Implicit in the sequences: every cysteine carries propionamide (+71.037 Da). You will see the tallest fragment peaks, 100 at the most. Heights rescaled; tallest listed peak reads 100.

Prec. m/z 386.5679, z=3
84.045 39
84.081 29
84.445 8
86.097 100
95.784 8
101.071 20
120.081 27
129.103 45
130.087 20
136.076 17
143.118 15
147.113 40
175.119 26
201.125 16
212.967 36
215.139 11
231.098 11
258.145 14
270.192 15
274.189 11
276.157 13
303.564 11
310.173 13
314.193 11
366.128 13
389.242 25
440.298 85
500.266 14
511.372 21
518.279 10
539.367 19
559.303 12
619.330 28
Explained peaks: {"147.113": "y1 +K", "276.157": "y2 +E", "389.242": "y3 +I", "518.279": "y4 +E", "619.330": "y5 +T", "310.173": "y5^2", "270.192": "b2 +RL", "440.298": "b4 +IG", "539.367": "b5 +V", "129.103": "y1-H2O", "130.087": "y1-NH3", "258.145": "y2-H2O", "500.266": "y4-H2O", "511.372": "a5", "201.125": "int. VT", "231.098": "int. TE", "84.045": "imm E-H2O", "84.081": "imm K-NH3", "86.097": "imm L/I"}
Candidate sequences:
1. RLIGVTEIEK (very strong, 99%)
Molecular formula: C51H92N14O16
Calculated monoisotopic mass: 1156.6816 Da
Precursor mass error: +0.3 ppm
Cleavages seen: 7 of 9
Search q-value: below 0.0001
From protein: 1-acylglycerol-3-phosphate O-acyltransferase 3 (AGPAT3, G5E5P6)
Position in protein: 354-363
Taxon: Bos taurus
Residues whose order the peaks leave open: R1-L2, I3-G4

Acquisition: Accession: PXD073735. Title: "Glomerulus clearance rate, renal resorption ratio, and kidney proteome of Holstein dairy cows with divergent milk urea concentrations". This one is from Bos taurus. Recorded for this sample: strain: German Holstein; material: kidney cortex and medulla; medium: total mixed ration, 15% crude protein. Protease for the digest: trypsin. Note that the instrument was Q Exactive HF.